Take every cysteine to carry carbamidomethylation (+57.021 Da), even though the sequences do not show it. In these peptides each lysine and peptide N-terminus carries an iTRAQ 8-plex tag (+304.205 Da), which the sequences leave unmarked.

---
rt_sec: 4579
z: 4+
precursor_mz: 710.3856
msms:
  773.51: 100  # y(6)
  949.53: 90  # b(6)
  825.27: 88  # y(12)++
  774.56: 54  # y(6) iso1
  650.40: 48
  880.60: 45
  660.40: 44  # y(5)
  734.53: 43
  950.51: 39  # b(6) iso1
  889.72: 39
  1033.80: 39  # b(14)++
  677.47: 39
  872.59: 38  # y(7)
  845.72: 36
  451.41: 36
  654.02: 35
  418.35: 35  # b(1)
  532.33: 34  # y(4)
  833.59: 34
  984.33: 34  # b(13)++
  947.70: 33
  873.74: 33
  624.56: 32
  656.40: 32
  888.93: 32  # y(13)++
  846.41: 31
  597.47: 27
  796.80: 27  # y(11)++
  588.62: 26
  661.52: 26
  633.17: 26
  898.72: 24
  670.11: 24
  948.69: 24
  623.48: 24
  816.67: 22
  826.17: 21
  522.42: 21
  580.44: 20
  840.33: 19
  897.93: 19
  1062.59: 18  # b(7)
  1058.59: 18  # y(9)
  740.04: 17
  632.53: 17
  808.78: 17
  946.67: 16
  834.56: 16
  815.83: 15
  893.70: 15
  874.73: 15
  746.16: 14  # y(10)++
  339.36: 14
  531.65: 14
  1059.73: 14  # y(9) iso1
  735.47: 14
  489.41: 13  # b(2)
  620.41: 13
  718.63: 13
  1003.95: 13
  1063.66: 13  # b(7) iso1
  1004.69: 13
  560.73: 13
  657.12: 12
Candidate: IASDEEIQGTKDAVIQDLER (confidence 99%)
Elemental formula: C107[13C]14H204N32[15N]2O43
Theoretical neutral mass: 2837.5232 Da
Precursor error: -3.5 ppm
Bond coverage: 12 of 19
Order taken from the database: S3-E6, D12-A13, D17-R20

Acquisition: Source species: Rattus rattus. Sample details: material: INS-1E insulinoma cells; strain: INS-1E. Cleavage enzyme: trypsin. Fragmentation by CID; spectra measured on LTQ Orbitrap Velos. Expect fragment mass errors of up to 0.5 m/z.